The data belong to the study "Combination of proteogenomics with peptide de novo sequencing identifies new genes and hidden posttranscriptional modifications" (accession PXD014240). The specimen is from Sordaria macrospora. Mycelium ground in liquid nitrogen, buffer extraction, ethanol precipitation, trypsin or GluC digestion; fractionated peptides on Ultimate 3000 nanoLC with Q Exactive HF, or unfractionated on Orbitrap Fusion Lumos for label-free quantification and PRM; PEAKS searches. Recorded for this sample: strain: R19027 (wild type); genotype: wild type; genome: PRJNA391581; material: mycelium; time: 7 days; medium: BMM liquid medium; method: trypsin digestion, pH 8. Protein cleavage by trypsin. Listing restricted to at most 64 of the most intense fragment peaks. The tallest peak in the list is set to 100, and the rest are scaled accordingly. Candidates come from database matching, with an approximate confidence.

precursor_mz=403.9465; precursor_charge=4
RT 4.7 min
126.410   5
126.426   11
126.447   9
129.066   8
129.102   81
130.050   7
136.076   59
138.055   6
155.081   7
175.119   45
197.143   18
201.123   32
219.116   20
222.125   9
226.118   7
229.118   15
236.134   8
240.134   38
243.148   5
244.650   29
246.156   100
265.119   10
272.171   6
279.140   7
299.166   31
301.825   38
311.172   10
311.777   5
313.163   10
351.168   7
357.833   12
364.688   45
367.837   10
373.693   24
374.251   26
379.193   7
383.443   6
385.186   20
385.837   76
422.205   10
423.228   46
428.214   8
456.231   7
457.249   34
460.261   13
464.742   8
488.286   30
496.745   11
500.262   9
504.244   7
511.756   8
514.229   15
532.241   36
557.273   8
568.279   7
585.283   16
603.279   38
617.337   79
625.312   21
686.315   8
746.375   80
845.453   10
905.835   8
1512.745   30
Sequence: EKYEAM(ox)VEENKAR (confidence 99%)
Modifications: oxidation on M6 | Calculated mass: 1611.7563 Da | Precursor mass error: +0.4 ppm | Cleavages seen: 8 of 12 | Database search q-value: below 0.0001 | Source protein: Maltose/galactoside acetyltransferase domain-containing protein (SMACR_08658, A0A8S8ZKL0) | Position in protein: 228-240 | Protein's organism: Sordaria macrospora | Neutral mass: 1611.757 Da
Peak assignments:
y2 246.156
y6 746.375
y5 617.337
immonium Y 136.076
y7(2+) 423.228
y6-18(2+) 364.688
y1 175.119
b5-18 603.279
b2-18 240.134
b4-18 532.241
internal-VE-28 201.123
y4(2+) 244.650
y3 374.251
y6(2+) 373.693
internal-VE 229.118
y8(2+) 496.745
y7 845.453
y4-17(2+) 236.134